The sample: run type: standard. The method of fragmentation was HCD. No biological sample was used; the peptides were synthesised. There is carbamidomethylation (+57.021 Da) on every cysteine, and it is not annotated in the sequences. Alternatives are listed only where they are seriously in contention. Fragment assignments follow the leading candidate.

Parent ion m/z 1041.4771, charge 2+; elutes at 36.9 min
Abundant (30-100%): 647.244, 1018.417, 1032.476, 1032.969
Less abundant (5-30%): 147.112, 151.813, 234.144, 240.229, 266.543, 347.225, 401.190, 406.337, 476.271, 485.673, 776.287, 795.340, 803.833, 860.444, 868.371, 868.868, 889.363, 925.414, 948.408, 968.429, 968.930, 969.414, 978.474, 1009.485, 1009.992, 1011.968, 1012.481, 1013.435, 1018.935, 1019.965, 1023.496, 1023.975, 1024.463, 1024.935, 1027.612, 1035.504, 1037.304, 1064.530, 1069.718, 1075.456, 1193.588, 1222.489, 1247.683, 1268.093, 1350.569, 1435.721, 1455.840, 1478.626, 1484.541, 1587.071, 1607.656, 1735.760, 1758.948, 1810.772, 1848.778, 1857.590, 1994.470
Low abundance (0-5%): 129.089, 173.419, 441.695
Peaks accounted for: y1 = 147.112, y2 = 234.144, y3 = 347.225, y4 = 476.271, b5 = 647.244, b6 = 776.287, b13-17(2+) = 795.340, b13(2+) = 803.833, y7 = 860.444, b14(2+) = 868.371, b14(2+) iso1 = 868.868, b7 = 889.363, b16(2+) = 968.429, b16(2+) iso1 = 968.930, b8 = 1018.417, parent-18(2+) = 1032.476, parent-17(2+) = 1032.969, y9 = 1064.530, b9 = 1075.456, y10 = 1193.588, b10 = 1222.489, b11 = 1350.569, y12 = 1435.721, b12 = 1478.626, b15 = 1848.778
First choice: RDEMDELEGFQQQELSK
Reliability: 99%
Chemical formula: C86H136N24O34S
Calculated monoisotopic mass: 2080.9371 Da
Bond coverage: 12 of 16
Measured neutral mass: 2080.940 Da
Order not shown by the fragments: R1-D5